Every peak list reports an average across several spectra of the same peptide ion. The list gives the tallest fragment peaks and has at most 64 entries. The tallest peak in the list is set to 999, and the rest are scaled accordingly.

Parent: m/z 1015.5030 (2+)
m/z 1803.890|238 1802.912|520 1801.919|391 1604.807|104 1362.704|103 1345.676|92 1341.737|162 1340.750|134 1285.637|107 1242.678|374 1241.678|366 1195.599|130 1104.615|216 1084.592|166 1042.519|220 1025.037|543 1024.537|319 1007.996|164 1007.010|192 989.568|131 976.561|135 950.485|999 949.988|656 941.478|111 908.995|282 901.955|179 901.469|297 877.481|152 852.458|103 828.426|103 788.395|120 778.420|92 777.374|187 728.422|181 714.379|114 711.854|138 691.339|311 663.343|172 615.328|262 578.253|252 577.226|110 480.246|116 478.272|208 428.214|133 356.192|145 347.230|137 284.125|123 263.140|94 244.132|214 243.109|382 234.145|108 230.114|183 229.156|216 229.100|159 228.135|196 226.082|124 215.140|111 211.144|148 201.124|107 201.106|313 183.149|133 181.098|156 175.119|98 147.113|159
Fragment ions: 147.113 y1, 234.145 y2, 347.230 y3, 478.272 y4, 615.328 y5, 728.422 y6, 1084.592 y9, 1801.919 y16, 901.469 y16(2+), 949.988 y17(2+), 229.100 b2, 941.478 y17-NH3(2+), 201.106 a2, 1007.010 p-NH3(2+), 243.109 internal GNA, 950.485 y17(2+)+i, 1802.912 y16+i, 1803.890 y16+2i
Putative peptide: MPPTGNANYGWILHMLSK
P(correct): 99%
Modifications: none; Calculated monoisotopic mass: 2028.9914 Da; Backbone bonds with an ion: 9 of 17

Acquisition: Biological source: Escherichia coli. Note that fragmentation was by HCD.